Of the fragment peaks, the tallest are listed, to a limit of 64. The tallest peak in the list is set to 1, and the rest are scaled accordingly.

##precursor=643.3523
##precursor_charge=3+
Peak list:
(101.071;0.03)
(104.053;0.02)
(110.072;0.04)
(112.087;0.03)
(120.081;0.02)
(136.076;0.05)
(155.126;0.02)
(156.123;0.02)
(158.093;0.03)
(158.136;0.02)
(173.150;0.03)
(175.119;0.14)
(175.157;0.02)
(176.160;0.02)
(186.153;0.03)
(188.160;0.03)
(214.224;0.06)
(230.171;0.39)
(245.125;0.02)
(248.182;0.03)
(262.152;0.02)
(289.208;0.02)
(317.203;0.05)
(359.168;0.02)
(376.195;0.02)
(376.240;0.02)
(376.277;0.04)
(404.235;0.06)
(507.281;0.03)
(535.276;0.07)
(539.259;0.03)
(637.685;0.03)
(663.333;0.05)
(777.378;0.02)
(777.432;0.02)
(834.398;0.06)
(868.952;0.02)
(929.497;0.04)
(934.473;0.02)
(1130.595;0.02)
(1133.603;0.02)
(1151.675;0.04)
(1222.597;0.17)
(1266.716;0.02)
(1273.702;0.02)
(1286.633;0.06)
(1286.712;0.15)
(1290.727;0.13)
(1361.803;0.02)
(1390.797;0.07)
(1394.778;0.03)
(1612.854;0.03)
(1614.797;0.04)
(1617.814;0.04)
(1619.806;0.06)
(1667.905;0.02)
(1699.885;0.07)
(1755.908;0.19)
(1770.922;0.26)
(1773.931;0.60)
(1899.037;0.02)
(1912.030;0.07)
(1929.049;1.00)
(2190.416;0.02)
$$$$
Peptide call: [TMT6plex]-SSMQNGVK[TMT6plex]VYNSR (almost certain)
Mods: a TMT 6/10/11-plex tag on the N-terminus and a TMT 6/10/11-plex tag on K8
Monoisotopic mass: 1927.0351 Da
Precursor mass error: -0.0 ppm
Explained intensity: 29%
Bond coverage: 11 of 12
Taxon: Homo sapiens
Precursor neutral mass: 1927.035 Da
Order not shown by the fragments: V7-K8
Fragment ions:
| m/z | ion |
|---|---|
| 175.119 | y1+ |
| 262.152 | y2+ |
| 376.195 | y3+ |
| 539.259 | y4+ |
| 1151.675 | y8+ |
| 317.203 | b1+ |
| 404.235 | b2+ |
| 535.276 | b3+ |
| 663.333 | b4+ |
| 777.378 | b5+ |
| 834.398 | b6+ |
| 1290.727 | b8+ |
| 158.093 | y1-NH3+ |
| 245.125 | y2-NH3+ |
| 359.168 | y3-NH3+ |
| 1273.702 | b8-NH3+ |
| 868.952 | b12-NH3++ |
| 289.208 | a1+ |
| 376.240 | a2+ |
| 507.281 | a3+ |
| 637.685 | prec-NH3+++ |
| 101.071 | imm. Q |
| 104.053 | imm. M |
| 112.087 | imm. R-NH3 |
| 136.076 | imm. Y |
| 230.171 | whole tag |

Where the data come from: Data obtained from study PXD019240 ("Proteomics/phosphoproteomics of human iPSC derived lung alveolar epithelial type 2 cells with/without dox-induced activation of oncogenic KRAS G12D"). Sample: Homo sapiens. Sample conditions: strain: iPSC line with NKX2-1 GFP and SFTPC tdTomato reporters; material: iPSC-derived alveolar epithelial type 2 cells; genotype: doxycycline-inducible KRAS G12D in AAVS1; extract: whole proteome; tmt mix: doxycycline vs vehicle. enzyme=trypsin. The mass spectrometer used for acquisition was Q Exactive HF-X. Where isotope peaks gave a fragment's charge, it was converted to its singly charged m/z.